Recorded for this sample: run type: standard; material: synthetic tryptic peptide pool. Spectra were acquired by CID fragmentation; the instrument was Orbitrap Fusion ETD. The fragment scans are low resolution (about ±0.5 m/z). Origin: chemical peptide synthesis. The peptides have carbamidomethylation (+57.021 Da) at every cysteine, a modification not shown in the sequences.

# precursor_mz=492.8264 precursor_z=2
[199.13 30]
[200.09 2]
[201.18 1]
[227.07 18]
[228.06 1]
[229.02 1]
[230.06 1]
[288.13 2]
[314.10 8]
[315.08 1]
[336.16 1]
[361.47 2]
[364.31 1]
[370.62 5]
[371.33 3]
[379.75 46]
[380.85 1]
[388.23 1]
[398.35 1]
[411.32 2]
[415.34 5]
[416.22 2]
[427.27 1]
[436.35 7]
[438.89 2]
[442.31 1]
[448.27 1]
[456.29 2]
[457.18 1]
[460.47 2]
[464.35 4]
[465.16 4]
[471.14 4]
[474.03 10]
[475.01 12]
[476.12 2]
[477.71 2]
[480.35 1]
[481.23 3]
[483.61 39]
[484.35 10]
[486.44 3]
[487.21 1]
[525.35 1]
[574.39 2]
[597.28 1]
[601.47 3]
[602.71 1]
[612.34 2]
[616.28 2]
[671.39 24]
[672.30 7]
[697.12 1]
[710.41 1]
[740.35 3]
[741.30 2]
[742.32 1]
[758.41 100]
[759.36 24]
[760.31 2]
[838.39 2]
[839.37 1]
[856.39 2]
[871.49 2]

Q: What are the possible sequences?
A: {"LISPSVLKK": 0.99}

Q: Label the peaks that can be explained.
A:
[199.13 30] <a2>
[200.09 2] <unknown>
[201.18 1] <unknown>
[227.07 18] <b2>
[228.06 1] <unknown>
[229.02 1] <unknown>
[230.06 1] <unknown>
[288.13 2] <unknown>
[314.10 8] <b3>
[315.08 1] <unknown>
[336.16 1] <unknown>
[361.47 2] <unknown>
[364.31 1] <unknown>
[370.62 5] <y7-H2O++>
[371.33 3] <unknown>
[379.75 46] <y7++>
[380.85 1] <unknown>
[388.23 1] <unknown>
[398.35 1] <unknown>
[411.32 2] <b4>
[415.34 5] <unknown>
[416.22 2] <unknown>
[427.27 1] <unknown>
[436.35 7] <y8++>
[438.89 2] <unknown>
[442.31 1] <unknown>
[448.27 1] <unknown>
[456.29 2] <unknown>
[457.18 1] <unknown>
[460.47 2] <unknown>
[464.35 4] <unknown>
[465.16 4] <unknown>
[471.14 4] <unknown>
[474.03 10] <unknown>
[475.01 12] <unknown>
[476.12 2] <unknown>
[477.71 2] <unknown>
[480.35 1] <unknown>
[481.23 3] <b5-NH3>
[483.61 39] <parent-H2O++>
[484.35 10] <unknown>
[486.44 3] <unknown>
[487.21 1] <unknown>
[525.35 1] <unknown>
[574.39 2] <unknown>
[597.28 1] <unknown>
[601.47 3] <unknown>
[602.71 1] <unknown>
[612.34 2] <unknown>
[616.28 2] <unknown>
[671.39 24] <y6>
[672.30 7] <y6 isotope>
[697.12 1] <unknown>
[710.41 1] <unknown>
[740.35 3] <y7-H2O>
[741.30 2] <y7-H2O isotope>
[742.32 1] <unknown>
[758.41 100] <y7>
[759.36 24] <y7 isotope>
[760.31 2] <unknown>
[838.39 2] <b8>
[839.37 1] <b8 isotope>
[856.39 2] <unknown>
[871.49 2] <unknown>

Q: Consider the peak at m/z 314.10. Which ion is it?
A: The signal at m/z 314.10 corresponds to b3, namely the first 3 residues (LIS), charge 1+.

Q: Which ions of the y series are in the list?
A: y6, y7 and y8.

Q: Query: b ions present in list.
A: b2, b3, b4 and b8.